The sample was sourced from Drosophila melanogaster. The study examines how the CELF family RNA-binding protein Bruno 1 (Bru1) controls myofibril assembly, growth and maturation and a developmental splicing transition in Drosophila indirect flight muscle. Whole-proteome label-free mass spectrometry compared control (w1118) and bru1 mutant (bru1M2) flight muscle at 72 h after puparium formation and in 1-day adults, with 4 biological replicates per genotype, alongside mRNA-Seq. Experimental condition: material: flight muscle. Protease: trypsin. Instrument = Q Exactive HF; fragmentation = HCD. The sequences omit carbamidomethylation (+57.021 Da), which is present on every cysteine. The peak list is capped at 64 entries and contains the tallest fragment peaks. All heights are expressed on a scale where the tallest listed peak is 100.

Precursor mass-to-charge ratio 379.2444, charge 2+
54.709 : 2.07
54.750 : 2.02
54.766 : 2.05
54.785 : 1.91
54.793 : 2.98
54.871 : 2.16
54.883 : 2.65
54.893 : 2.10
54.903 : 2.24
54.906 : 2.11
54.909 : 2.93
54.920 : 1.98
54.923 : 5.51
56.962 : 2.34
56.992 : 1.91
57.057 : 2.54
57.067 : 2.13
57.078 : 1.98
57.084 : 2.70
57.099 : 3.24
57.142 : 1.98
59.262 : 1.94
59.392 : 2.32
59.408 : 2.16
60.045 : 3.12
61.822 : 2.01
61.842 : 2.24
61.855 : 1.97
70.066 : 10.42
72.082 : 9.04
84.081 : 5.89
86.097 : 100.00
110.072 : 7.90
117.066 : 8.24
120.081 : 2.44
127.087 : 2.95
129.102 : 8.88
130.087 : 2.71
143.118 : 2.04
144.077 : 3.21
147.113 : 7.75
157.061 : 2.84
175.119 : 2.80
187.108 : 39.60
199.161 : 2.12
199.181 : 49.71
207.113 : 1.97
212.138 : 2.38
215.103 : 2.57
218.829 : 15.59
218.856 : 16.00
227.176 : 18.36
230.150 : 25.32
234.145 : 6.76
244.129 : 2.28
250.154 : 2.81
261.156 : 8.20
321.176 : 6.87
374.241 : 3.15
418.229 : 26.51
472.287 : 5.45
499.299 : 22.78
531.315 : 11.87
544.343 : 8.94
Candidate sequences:
#1 LILPSSK, probability 98%
Chemical formula: C35H64N8O10
Precursor mass error: -0.4 ppm
Share of listed intensity explained: 49%
From protein: Probable phenylalanine--tRNA ligase, mitochondrial (PheRS-m, O16129)
Measured neutral mass: 756.474 Da
Stretches of unproven order: none
Ions assigned:
y1+	147.113
y2+	234.145
y3+	321.176
y4+	418.229
y5+	531.315
b2+	227.176
y1-H2O+	129.102
y1-NH3+	130.087
a2+	199.181
imm S	60.045
imm P	70.066
imm K-NH3	84.081
imm L/I	86.097